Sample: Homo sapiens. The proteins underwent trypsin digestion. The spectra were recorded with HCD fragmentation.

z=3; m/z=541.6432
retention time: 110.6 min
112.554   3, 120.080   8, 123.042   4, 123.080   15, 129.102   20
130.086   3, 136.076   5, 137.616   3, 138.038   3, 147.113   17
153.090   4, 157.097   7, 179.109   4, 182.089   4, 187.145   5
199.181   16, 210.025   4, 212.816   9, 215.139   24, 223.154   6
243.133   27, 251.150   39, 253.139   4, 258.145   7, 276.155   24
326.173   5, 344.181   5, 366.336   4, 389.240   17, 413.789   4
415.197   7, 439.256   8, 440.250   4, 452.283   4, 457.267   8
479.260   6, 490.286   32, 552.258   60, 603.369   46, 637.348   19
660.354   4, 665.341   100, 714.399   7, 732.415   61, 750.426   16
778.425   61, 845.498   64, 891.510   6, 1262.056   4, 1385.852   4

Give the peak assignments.
147.113 is y_1; 276.155 is y_2; 389.240 is y_3; 490.286 is y_4; 603.369 is y_5; 732.415 is y_6; 845.498 is y_7; 251.150 is b_2; 552.258 is b_4; 665.341 is b_5; 778.425 is b_6; 891.510 is b_7; 129.102 is y_1-H2O; 130.086 is y_1-NH3; 258.145 is y_2-H2O; 714.399 is y_6-H2O; 223.154 is a_2; 637.348 is a_5; 750.426 is a_6; 187.145 is internal-LT-CO; 215.139 is internal-LT; 243.133 is internal-LE; 326.173 is internal-ELT-H2O; 344.181 is internal-ELT; 415.197 is internal-LWD; 457.267 is internal-LELT

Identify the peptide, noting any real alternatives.
1. HLWDLLLELTLEK (confidence 99%)

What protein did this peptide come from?
Spectrin alpha chain, erythrocytic 1 (SPTA1, P02549), residues 138 to 150.